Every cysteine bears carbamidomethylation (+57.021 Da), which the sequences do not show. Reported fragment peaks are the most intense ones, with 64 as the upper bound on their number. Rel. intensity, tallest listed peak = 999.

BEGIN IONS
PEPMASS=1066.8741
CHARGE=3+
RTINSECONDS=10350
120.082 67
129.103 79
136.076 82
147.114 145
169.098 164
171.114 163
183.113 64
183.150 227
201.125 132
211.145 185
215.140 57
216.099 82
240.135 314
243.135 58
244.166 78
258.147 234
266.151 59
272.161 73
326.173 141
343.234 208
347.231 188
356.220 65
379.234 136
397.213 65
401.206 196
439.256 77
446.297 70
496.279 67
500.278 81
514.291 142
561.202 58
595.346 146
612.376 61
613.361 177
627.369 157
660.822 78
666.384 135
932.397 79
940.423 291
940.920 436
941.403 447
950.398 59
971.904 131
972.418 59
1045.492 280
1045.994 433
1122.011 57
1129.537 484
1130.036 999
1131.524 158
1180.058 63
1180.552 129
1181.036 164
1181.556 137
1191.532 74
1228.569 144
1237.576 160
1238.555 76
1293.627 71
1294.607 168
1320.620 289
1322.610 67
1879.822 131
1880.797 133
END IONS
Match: VTGIQ(deam)LLNTPAPLPTSCNPSDMSHGYVTVK
Posterior probability: 0.75
Other contenders: VTGIQLLN(deam)TPAPLPTSCNPSDMSHGYVTVK - 0.10
Positional isomers that this scan does not fully resolve.
Protein's organism: Homo sapiens; Measured neutral mass: 3197.600 Da
Peak annotations (top candidate):
147.114 y1
347.231 y3
446.297 y4
666.384 y6
1320.620 y12
660.822 y12^2+
1879.822 y17
940.423 y17^2+
1045.492 y19^2+
1129.537 y21^2+
1180.058 y22^2+
1293.627 y24^2+
201.125 b2
258.147 b3
500.278 b5
613.361 b6
129.103 y1-H2O
215.140 y4-NH3^2+
1228.569 y23-NH3^2+
183.113 b2-H2O
240.135 b3-H2O
595.346 b6-H2O
266.151 PAP internal
272.161 TGI internal
356.220 IQ(deam)L internal
379.234 PAPL internal
401.206 TGIQ(deam) internal
496.279 PLPTS internal
136.076 imm. Y
940.920 y17^2+ isotope
1045.994 y19^2+ isotope
1130.036 y21^2+ isotope
1180.552 y22^2+ isotope

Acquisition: Sample source (organism): Homo sapiens. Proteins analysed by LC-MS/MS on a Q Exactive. Sample details: method: Q Exactive, LC-MS/MS. Peptides were produced with trypsin as the protease. The fragments were produced by HCD.